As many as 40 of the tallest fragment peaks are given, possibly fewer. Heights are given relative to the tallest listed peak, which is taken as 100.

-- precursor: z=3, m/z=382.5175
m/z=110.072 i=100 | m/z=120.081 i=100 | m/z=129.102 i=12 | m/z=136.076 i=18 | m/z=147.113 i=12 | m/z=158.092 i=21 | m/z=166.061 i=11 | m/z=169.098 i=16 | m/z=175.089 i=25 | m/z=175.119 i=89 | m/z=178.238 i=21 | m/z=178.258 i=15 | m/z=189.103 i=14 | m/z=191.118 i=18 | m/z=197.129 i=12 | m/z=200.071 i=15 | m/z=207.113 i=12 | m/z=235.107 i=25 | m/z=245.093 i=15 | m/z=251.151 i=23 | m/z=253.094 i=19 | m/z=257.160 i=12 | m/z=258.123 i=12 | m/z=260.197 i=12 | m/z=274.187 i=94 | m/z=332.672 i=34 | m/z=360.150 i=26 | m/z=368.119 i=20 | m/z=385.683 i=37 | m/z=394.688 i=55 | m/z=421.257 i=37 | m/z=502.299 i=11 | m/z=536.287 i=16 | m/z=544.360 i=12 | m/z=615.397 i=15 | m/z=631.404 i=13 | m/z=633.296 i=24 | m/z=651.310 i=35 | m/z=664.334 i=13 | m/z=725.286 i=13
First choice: D(-18.01)FLHDDFVR
Certainty: 85%
Not ruled out: nothing close
Mods: dehydration on D1 | Calculated monoisotopic mass: 1144.5302 Da | Precursor error: +0.4 ppm | Explained intensity: 66% | Bond coverage: 7 of 8 | Measured neutral mass: 1144.531 Da | Residues whose order the peaks leave open: D1-F2
Identified fragments: 110.072 is imm. H, 120.081 is imm. F, 158.092 is y(1)-17, 175.119 is y(1), 245.093 is b(2), 251.151 is internal LH, 253.094 is internal HD, 257.160 is y(2)-17, 274.187 is y(2), 368.119 is internal HDD, 385.683 is y(6)-18(2+), 394.688 is y(6)(2+), 421.257 is y(3), 536.287 is y(4), 633.296 is y(5)-18, 651.310 is y(5), 725.286 is b(6)

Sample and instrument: Sampled organism(s): Moorella thermoacetica ATCC 39073. Recorded for this sample: strain: ATCC 39073. Protein digestion was performed with trypsin. Measured on Orbitrap Fusion Lumos (HCD).